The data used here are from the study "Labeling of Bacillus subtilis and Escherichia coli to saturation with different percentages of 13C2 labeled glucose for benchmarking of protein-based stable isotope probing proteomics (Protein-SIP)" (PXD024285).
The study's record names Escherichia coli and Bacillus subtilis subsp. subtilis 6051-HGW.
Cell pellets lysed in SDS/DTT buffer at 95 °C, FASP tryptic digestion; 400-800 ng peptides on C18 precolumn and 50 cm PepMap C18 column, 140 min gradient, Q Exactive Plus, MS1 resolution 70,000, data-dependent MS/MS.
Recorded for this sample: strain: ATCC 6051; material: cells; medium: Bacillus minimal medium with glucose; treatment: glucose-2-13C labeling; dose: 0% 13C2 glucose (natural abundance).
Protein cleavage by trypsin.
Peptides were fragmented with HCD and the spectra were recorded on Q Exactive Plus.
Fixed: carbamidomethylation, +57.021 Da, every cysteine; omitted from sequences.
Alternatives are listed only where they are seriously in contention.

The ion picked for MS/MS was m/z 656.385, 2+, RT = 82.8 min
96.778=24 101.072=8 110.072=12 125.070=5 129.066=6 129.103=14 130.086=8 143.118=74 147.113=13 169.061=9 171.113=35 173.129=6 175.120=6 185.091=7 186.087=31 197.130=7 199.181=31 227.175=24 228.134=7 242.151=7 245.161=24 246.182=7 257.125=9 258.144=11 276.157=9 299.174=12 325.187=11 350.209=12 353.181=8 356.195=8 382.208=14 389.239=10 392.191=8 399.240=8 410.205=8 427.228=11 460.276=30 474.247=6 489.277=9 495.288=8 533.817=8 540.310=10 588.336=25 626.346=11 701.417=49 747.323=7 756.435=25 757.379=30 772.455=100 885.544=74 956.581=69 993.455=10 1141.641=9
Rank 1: GLGQAIALQALEK (almost certain)
PTMs: none; Formula: C58H102N16O18; Calculated mass: 1310.7558 Da; Explained intensity: 66%; Cleavages seen: 11 of 12; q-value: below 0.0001; Source protein: Benzil reductase ((S)-benzoin forming) (yueD, O32099); Protein's organism: Bacillus subtilis; Stretches of unproven order: G1-L2
Peak assignments:
y7 772.455
y8 885.544
a2 143.118
y9 956.581
y6 701.417
b2 171.113
int GQ 186.087
y4 460.276
y5 588.336
y1-H2O 129.103
y1 147.113
int LGQ 299.174
b5 427.228
y2-H2O 258.144
y3 389.239
b6 540.310
int GQA 257.125
y11 1141.641
y2 276.157
b4 356.195
b5-NH3 410.205
y10-H2O++ 533.817
y1-NH3 130.086
imm Q 101.072
b3 228.134
int LQ 242.151